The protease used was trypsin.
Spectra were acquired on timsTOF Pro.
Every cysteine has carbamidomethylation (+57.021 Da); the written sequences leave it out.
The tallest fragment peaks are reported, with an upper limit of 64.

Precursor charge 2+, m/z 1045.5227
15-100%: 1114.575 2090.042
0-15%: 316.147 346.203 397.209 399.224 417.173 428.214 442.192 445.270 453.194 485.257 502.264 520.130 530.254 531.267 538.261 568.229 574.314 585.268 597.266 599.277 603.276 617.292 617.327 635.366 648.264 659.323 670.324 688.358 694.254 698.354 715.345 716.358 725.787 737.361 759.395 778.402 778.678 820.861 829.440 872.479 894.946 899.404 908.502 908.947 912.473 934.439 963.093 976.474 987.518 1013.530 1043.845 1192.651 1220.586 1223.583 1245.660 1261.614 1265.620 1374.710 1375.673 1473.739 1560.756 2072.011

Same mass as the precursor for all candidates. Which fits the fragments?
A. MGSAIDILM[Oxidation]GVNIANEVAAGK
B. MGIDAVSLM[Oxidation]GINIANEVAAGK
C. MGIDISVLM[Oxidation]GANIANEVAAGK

C. Matched b and y ion counts: 6 for A, 9 for B and 16 for C.

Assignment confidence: 99%
Ion assignments: 316.147 = internal DIS; 346.203 = y4+; 417.173 = b4+; 445.270 = y5+; 485.257 = y10-NH3++; 502.264 = a5+; 530.254 = b5+; 574.314 = y6+; 599.277 = b6-H2O+; 617.292 = b6+; 688.358 = y7+; 698.354 = b7-H2O+; 716.358 = b7+; 759.395 = y8+; 829.440 = b8+; 872.479 = y9+; 894.946 = y18++; 912.473 = b9-CH4SO+; 976.474 = b9+; 1013.530 = precursor-CH4SO++; 1114.575 = y12+; 1261.614 = y13+; 1374.710 = y14+; 1473.739 = y15+; 2090.042 = precursor+